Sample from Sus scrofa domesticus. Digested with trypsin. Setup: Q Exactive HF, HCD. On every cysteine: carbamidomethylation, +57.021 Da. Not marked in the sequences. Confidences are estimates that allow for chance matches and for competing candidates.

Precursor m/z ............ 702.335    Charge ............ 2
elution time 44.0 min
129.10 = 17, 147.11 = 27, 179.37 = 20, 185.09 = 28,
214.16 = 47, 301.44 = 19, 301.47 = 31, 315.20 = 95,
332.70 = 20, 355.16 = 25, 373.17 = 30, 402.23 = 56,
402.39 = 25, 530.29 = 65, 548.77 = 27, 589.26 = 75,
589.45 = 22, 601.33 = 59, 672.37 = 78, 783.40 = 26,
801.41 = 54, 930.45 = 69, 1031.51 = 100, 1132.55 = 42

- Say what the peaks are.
  y1-18 = 129.10 | y1 = 147.11 | int(SP) = 185.09 | y3 = 315.20 | b4-18 = 355.16 | b4 = 373.17 | y4 = 402.23 | y6 = 530.29 | y7 = 601.33 | y8 = 672.37 | y9-18 = 783.40 | y9 = 801.41 | y10 = 930.45 | y11 = 1031.51 | y12 = 1132.55

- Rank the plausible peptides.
  GDVTTEEAAGASPAK
How sure: almost certain, 99%
Not ruled out: none

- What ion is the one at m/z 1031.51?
  The peak at m/z 1031.51 comes from y11, that is, the last 11 residues (TEEAAGASPAK), charge 1+.

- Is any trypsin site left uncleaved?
  It has none.